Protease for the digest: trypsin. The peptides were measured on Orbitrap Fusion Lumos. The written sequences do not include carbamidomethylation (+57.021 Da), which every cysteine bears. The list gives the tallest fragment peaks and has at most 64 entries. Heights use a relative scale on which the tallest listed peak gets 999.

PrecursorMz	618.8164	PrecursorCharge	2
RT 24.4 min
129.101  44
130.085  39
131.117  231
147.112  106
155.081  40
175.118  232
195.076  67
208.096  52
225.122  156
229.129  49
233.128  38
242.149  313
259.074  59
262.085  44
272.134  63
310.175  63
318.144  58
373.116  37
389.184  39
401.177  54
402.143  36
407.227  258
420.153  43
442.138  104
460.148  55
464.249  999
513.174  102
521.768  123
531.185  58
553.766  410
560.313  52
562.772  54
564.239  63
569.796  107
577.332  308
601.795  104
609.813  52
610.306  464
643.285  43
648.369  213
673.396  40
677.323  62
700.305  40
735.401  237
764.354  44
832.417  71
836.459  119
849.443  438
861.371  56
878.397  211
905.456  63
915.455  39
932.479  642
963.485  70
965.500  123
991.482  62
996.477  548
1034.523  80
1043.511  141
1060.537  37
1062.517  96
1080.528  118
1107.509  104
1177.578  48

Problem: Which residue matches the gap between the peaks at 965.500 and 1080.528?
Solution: The peaks are 115.028 apart, matching aspartate (D) with residue mass 115.027.

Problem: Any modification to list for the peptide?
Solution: Negative.

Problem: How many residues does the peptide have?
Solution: The peptide has 10 residues.

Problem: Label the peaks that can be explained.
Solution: {"175.118": "y1 +R", "560.313": "y5", "673.396": "y6 +I", "836.459": "y7 +Y", "965.500": "y8 +E", "1080.528": "y9 +D", "272.134": "b2 +RD", "401.177": "b3 +E", "564.239": "b4 +Y", "677.323": "b5 +I", "764.354": "b6 +S", "878.397": "b7 +N", "991.482": "b8 +I", "1062.517": "b9 +A", "229.129": "y2-NH3", "861.371": "b7-NH3", "963.485": "a8", "1034.523": "a9", "609.813": "precursor-H2O++", "610.306": "precursor-NH3++"}

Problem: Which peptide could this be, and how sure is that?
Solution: RDEYISNIAR
Probability correct: 0.99
Likely interfering peptide: IQM[Oxidation]NSAIGPYK, charge 2, m/z 619.31; its peaks: y1 147.112, b2 242.149, y2 310.175, b3 389.184, y3 407.227, y4 464.249, y5 577.332, y6 648.369, y7 735.401, y8 849.443, y9 996.477